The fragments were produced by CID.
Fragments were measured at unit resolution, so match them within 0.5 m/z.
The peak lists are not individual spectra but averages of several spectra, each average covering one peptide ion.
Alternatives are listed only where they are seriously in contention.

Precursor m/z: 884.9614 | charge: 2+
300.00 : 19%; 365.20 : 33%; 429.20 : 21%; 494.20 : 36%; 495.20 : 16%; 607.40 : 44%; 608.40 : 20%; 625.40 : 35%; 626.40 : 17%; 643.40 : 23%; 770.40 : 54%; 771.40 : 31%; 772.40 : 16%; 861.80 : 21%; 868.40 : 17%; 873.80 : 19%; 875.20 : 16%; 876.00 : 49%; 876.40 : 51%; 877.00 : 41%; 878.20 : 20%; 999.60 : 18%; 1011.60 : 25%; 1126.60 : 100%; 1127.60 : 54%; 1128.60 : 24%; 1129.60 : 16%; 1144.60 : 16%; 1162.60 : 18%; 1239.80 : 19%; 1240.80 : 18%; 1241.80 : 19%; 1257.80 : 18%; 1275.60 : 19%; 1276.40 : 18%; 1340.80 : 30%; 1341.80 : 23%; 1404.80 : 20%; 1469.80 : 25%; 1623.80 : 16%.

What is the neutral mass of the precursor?
1767.908 Da; that is (m/z − 1.00728) times 2.

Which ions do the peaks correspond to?
365.20 y3 | 494.20 y4 | 607.40 y5 | 770.40 y6 | 1011.60 y8 | 1126.60 y9 | 1239.80 y10 | 1340.80 y11 | 1469.80 y12 | 429.20 b3 | 643.40 b5 | 999.60 b8 | 1162.60 b9 | 1275.60 b10 | 1404.80 b11 | 625.40 b5-H2O | 868.40 b7-H2O | 1144.60 b9-H2O | 1257.80 b10-H2O | 876.40 prec-H2O^2 | 495.20 y4 isotope | 608.40 y5 isotope | 626.40 b5-H2O isotope | 771.40 y6 isotope | 1127.60 y9 isotope | 1240.80 y10 isotope | 1276.40 b10 isotope | 1341.80 y11 isotope

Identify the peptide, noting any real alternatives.
LWETIDQLYLEFAK
Confidence: 99%

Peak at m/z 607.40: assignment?
That peak, m/z 607.40, is y5: the last 5 residues (LEFAK), charge 1+.

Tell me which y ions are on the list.
y3, y4, y5, y6, y8, y9, y10, y11 and y12.

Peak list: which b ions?
b3, b5, b8, b9, b10 and b11.

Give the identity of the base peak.
m/z 1126.60 is y9: the last 9 residues (DQLYLEFAK), charge 1+.